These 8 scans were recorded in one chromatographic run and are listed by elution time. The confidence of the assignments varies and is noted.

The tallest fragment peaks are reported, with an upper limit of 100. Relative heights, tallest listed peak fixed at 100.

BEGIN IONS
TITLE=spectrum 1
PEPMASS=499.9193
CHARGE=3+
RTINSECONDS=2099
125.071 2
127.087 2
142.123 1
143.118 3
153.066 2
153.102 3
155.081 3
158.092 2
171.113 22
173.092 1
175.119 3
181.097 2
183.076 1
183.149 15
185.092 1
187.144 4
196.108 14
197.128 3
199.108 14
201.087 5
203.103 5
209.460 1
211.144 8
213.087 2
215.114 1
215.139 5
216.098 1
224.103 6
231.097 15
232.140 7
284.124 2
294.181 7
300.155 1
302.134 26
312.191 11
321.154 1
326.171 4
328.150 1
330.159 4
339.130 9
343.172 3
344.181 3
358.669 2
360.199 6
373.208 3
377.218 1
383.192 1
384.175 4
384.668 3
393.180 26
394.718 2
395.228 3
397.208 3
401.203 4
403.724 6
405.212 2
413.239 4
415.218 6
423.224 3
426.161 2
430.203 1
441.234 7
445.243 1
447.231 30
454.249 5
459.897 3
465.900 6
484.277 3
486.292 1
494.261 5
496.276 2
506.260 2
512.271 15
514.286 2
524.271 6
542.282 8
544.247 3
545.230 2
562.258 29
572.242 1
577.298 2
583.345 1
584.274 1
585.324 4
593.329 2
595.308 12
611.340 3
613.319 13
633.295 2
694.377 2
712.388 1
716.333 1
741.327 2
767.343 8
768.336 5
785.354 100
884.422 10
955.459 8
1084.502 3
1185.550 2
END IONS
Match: no confident match
Measured neutral mass: 1496.736 Da

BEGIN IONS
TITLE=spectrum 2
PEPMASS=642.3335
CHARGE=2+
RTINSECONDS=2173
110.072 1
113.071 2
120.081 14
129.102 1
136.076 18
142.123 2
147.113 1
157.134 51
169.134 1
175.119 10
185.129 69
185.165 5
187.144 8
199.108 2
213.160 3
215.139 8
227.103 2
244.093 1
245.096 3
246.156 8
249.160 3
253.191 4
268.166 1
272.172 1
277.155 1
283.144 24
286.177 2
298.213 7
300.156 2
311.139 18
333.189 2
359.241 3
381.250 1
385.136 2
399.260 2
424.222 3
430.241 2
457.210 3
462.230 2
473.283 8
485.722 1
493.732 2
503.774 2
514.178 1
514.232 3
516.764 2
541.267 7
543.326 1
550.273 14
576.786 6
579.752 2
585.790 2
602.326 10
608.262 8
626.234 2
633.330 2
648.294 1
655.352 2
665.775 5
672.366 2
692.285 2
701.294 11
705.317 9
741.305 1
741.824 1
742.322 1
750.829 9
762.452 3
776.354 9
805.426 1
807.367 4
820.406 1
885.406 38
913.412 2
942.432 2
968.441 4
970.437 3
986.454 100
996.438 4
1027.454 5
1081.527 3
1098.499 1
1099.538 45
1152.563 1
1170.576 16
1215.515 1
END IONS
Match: LALTN[Ammonia-loss]GEENLAR (confidence 70%)
Measured neutral mass: 1282.652 Da
Annotated peaks: 157.134 a2, 175.119 y1, 185.129 b2, 187.144 LT-CO internal, 215.139 LT internal, 244.093 EN internal, 246.156 y2, 268.166 ALT-H2O internal, 286.177 ALT internal, 298.213 b3, 359.241 y3, 381.250 b4-H2O, 385.136 TN[Ammonia-loss]GE internal, 399.260 b4, 473.283 y4, 493.732 y9 2+, 541.267 y10-H2O 2+, 550.273 y10 2+, 576.786 y11-H2O 2+, 585.790 y11 2+, 602.326 y5, 633.330 prec-H2O 2+, 885.406 y8, 968.441 y9-H2O, 986.454 y9, 1081.527 y10-H2O, 1099.538 y10, 1152.563 y11-H2O, 1170.576 y11

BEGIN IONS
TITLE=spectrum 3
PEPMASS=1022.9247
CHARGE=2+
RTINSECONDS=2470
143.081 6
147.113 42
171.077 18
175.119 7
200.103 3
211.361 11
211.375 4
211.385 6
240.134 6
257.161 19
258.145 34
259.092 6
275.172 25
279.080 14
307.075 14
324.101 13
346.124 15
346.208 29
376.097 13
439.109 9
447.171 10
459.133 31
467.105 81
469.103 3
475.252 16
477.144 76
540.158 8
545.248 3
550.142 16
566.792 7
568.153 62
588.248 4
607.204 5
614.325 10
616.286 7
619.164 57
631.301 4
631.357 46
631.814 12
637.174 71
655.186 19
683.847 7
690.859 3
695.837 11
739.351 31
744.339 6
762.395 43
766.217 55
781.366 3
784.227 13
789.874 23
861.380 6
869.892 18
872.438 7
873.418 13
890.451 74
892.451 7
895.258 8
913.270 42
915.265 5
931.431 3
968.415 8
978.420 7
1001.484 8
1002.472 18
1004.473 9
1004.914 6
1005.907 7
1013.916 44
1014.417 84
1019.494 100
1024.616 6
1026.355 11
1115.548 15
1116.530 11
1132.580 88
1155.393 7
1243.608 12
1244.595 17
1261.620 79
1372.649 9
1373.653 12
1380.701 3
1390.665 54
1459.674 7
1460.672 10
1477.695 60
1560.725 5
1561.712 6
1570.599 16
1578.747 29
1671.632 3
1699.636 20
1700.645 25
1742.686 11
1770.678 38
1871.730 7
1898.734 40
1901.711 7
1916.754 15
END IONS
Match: C[Pyro-carbamidomethyl]YC[Carbamidomethyl]TSEELEQMREAQK (confidence 75%)
Measured neutral mass: 2043.835 Da
Annotated peaks: 147.113 y1, 200.103 AQ internal, 257.161 y2-H2O, 258.145 y2-NH3, 259.092 EE internal, 275.172 y2, 279.080 a2, 307.075 b2, 324.101 YC[Carbamidomethyl] internal, 346.124 SEE internal, 346.208 y3, 439.109 a3, 447.171 TSEE internal, 467.105 b3, 475.252 y4, 540.158 a4, 545.248 EQMR internal, 550.142 b4-H2O, 566.792 y9 2+, 568.153 b4, 614.325 y5-NH3, 631.357 y5, 637.174 b5-H2O, 655.186 b5, 695.837 y11 2+, 739.351 y12 2+, 762.395 y6, 766.217 b6-H2O, 781.366 y13-NH3 2+, 784.227 b6, 789.874 y13 2+, 861.380 y14-NH3 2+, 869.892 y14 2+, 872.438 y7-H2O, 873.418 y7-NH3, 890.451 y7, 895.258 b7-H2O, 913.270 b7, 1001.484 y8-H2O, 1002.472 y8-NH3, 1013.916 prec-H2O 2+, 1014.417 prec-NH3 2+, 1019.494 y8, 1026.355 b8, 1115.548 y9-NH3, 1132.580 y9, 1155.393 b9, 1243.608 y10-H2O, 1244.595 y10-NH3, 1261.620 y10, 1372.649 y11-H2O, 1373.653 y11-H2O isotope, 1390.665 y11, 1459.674 y12-H2O, 1460.672 y12-NH3, 1477.695 y12, 1560.725 y13-H2O, 1561.712 y13-NH3, 1570.599 b12, 1578.747 y13, 1699.636 b13, 1700.645 b13 isotope, 1742.686 a14, 1770.678 b14, 1898.734 b15

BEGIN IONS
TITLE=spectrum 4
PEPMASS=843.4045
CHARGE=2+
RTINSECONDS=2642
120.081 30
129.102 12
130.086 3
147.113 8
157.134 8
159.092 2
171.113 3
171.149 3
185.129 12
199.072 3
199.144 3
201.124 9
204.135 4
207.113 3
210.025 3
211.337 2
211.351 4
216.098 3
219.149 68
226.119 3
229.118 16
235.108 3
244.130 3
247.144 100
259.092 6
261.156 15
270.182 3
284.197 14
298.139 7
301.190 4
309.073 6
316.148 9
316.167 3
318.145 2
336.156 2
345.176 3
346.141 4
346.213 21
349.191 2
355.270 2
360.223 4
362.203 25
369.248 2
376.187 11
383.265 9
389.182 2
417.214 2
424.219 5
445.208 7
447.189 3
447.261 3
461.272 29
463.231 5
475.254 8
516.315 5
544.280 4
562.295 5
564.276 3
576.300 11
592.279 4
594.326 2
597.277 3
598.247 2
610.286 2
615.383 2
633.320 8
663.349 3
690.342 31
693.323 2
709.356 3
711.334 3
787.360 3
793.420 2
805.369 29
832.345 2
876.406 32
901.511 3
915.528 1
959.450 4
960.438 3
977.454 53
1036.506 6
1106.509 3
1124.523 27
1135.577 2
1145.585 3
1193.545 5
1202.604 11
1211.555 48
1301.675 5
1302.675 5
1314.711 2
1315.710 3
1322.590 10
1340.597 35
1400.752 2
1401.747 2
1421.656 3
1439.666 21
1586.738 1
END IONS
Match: VFVESFTADGGN[Deamidated]VTNK (confidence 99%)
Modifications: deamidation on N12; Elemental formula: C74H112N18O27; Share of listed intensity explained: 77%; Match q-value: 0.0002; Protein's organism: Synechocystis sp.; Measured neutral mass: 1684.794 Da
Annotated peaks: 120.081 Imm-F, 129.102 y1-H2O, 130.086 y1-NH3, 147.113 y1, 201.124 VT internal, 207.113 SF-CO internal, 216.098 TN internal, 219.149 a2, 229.118 VE internal, 235.108 SF internal, 244.130 y2-NH3, 247.144 b2, 261.156 y2, 298.139 VES-H2O internal, 316.148 VES internal, 318.145 SFT-H2O internal, 336.156 SFT internal, 345.176 y3-NH3, 346.213 b3, 362.203 y3, 376.187 FVE internal, 447.261 a4, 461.272 y4, 475.254 b4, 544.280 b5-H2O, 576.300 y5, 597.277 y12-H2O 2+, 633.320 y6, 690.342 y7, 709.356 b6, 711.334 y14-H2O 2+, 787.360 y8-H2O, 805.369 y8, 876.406 y9, 959.450 y10-H2O, 977.454 y10, 1106.509 y11-H2O, 1124.523 y11, 1193.545 y12-H2O, 1211.555 y12, 1322.590 y13-H2O, 1340.597 y13, 1421.656 y14-H2O, 1439.666 y14, 1586.738 y15

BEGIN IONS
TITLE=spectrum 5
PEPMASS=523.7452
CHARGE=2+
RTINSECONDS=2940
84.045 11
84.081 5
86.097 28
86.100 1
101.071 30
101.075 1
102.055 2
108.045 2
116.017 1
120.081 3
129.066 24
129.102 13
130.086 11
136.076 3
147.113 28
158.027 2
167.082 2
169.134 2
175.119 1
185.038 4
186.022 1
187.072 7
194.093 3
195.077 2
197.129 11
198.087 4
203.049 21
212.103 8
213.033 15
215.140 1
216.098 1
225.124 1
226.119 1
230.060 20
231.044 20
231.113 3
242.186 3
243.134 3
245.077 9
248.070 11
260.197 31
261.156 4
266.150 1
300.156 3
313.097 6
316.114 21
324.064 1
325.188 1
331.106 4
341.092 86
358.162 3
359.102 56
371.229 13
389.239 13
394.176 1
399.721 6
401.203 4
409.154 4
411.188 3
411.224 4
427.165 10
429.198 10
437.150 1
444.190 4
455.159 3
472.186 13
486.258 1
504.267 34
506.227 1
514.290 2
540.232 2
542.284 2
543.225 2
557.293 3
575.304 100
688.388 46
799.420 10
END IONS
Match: C[Pyro-carbamidomethyl]SQLADELK (confidence 75%)
Measured neutral mass: 1045.476 Da
Annotated peaks: 84.045 Imm-E-H2O, 84.081 Imm-K-NH3, 86.097 Imm-L/I, 101.071 Imm-Q, 102.055 Imm-E, 116.017 a1, 129.102 y1-H2O, 130.086 y1-NH3, 147.113 y1, 187.072 AD internal, 198.087 SQ-H2O internal, 203.049 a2, 213.033 b2-H2O, 215.140 EL-CO internal, 216.098 SQ internal, 225.124 EL-H2O internal, 231.044 b2, 242.186 y2-H2O, 243.134 EL internal, 245.077 DE internal, 260.197 y2, 300.156 LAD internal, 316.114 ADE internal, 331.106 a3, 341.092 b3-H2O, 358.162 DEL internal, 359.102 b3, 371.229 y3-H2O, 389.239 y3, 399.721 y7-H2O 2+, 429.198 LADE internal, 444.190 a4, 455.159 b4-NH3, 472.186 b4, 486.258 y4-H2O, 504.267 y4, 543.225 b5, 557.293 y5-H2O, 575.304 y5, 688.388 y6, 799.420 y7-NH3

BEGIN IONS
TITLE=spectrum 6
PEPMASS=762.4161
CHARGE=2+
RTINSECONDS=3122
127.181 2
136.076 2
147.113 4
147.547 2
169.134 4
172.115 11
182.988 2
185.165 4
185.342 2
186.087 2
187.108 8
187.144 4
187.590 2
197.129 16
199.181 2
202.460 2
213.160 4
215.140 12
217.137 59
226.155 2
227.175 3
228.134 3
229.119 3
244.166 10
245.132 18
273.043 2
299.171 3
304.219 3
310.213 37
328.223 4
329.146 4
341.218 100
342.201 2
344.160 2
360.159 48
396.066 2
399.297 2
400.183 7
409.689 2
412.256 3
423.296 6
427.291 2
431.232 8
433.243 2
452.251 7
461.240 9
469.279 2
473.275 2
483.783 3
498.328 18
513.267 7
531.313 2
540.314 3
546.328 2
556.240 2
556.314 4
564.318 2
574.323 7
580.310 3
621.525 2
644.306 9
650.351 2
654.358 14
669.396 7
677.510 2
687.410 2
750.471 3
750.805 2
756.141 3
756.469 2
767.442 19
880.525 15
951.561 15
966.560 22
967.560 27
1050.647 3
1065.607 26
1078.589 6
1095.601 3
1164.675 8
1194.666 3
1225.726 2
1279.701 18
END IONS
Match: MIDVNALINAQPPK (confidence 99%)
Modifications: none; Elemental formula: C67H114N18O20S; Share of listed intensity explained: 59%; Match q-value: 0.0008; Protein's organism: Synechocystis sp.; Measured neutral mass: 1522.818 Da
Annotated peaks: 147.113 y1, 186.087 NA internal, 199.181 LI-CO internal, 217.137 a2, 226.155 y2-H2O, 227.175 LI internal, 228.134 IN internal, 229.119 ID internal, 244.166 y2, 245.132 b2, 299.171 NAL internal, 329.146 DVN internal, 341.218 y3, 360.159 b3, 400.183 DVNA internal, 412.256 NALI internal, 452.251 y4-NH3, 469.279 y4, 540.314 y5, 556.240 b5-NH3, 574.323 y11-NH3 2+, 644.306 b6, 654.358 y6, 767.442 y7, 880.525 y8, 951.561 y9, 1065.607 y10, 1164.675 y11, 1279.701 y12

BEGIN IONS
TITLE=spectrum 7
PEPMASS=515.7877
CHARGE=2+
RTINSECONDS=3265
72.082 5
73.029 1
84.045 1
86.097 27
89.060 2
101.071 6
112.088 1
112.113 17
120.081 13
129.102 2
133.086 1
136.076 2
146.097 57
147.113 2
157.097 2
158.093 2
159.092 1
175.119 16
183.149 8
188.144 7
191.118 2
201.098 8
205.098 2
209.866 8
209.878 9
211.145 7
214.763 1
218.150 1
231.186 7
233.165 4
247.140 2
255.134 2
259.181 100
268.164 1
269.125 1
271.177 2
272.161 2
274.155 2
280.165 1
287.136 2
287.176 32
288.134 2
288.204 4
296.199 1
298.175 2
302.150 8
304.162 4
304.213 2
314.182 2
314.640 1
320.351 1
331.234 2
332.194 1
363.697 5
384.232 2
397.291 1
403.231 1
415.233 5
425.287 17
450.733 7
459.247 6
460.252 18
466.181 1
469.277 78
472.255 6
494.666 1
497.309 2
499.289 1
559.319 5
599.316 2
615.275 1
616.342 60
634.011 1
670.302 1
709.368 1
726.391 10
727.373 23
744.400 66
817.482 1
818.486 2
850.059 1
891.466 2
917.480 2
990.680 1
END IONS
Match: [Delta:H(2)C(2)]-IFQGVGVER (confidence 80%)
Measured neutral mass: 1029.561 Da
Annotated peaks: 72.082 Imm-V, 84.045 Imm-E-H2O, 86.097 Imm-L/I, 101.071 Imm-Q, 112.088 Imm-R-NH3, 112.113 a1, 120.081 Imm-F, 129.102 GV-CO internal, 157.097 GV internal, 158.093 y1-NH3, 175.119 y1, 259.181 a2, 280.165 y5 2+, 287.136 y2-NH3, 287.176 b2, 304.162 y2, 363.697 y7-H2O 2+, 403.231 y3, 415.233 b3, 460.252 y4, 472.255 b4, 559.319 y5, 599.316 y6-NH3, 616.342 y6, 726.391 y7-H2O, 727.373 y7-NH3, 744.400 y7, 891.466 y8

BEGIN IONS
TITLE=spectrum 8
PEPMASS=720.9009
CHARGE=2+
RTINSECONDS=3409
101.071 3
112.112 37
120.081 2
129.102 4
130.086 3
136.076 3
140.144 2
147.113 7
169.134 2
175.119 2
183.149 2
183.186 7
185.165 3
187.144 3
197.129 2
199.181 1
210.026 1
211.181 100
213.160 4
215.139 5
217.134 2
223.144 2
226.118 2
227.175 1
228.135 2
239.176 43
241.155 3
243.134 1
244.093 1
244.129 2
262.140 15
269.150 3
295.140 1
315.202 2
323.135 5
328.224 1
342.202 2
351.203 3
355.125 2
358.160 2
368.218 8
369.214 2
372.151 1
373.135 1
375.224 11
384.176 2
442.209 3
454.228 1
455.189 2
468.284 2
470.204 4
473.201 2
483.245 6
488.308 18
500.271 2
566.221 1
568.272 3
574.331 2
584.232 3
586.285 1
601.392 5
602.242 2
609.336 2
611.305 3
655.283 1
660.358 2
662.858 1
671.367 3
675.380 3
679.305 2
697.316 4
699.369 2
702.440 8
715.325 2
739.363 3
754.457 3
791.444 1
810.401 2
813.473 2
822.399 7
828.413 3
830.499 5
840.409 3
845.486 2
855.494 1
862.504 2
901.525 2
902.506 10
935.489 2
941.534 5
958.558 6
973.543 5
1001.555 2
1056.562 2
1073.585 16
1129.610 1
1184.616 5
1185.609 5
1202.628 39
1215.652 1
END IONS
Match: [Delta:H(2)C(2)]-VLEDQQTILLDK (confidence 40%)
Measured neutral mass: 1439.787 Da
Annotated peaks: 101.071 Imm-Q, 129.102 y1-H2O, 130.086 y1-NH3, 147.113 y1, 187.144 TI-CO internal, 197.129 TI-H2O internal, 199.181 IL-CO internal, 211.181 a2, 215.139 TI internal, 227.175 IL internal, 239.176 b2, 243.134 LE internal, 244.093 DQ internal, 244.129 y2-H2O, 262.140 y2, 328.224 TIL internal, 342.202 LLD internal, 355.125 EDQ-H2O internal, 358.160 LED internal, 368.218 b3, 372.151 DQQ internal, 373.135 EDQ internal, 375.224 y3, 473.201 DQQT internal, 483.245 b4, 488.308 y4, 601.392 y5, 611.305 b5, 702.440 y6, 739.363 b6, 813.473 y7-NH3, 822.399 b7-H2O, 830.499 y7, 840.409 b7, 935.489 b8-H2O, 941.534 y8-NH3, 958.558 y8, 1056.562 y9-NH3, 1073.585 y9, 1184.616 y10-H2O, 1185.609 y10-NH3, 1202.628 y10

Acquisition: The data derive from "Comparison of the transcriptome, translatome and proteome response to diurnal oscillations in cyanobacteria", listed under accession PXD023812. Source species: Synechocystis sp. PCC 6803 substr. GT-I. Recorded for this sample: strain: PCC 6803 substrain GT-I; material: cells; medium: BG-11; setting: turbidostat photobioreactor, artificial day-night light regime, 7% CO2. The protease used was trypsin. Which instrument and fragmentation? Q Exactive HF and HCD.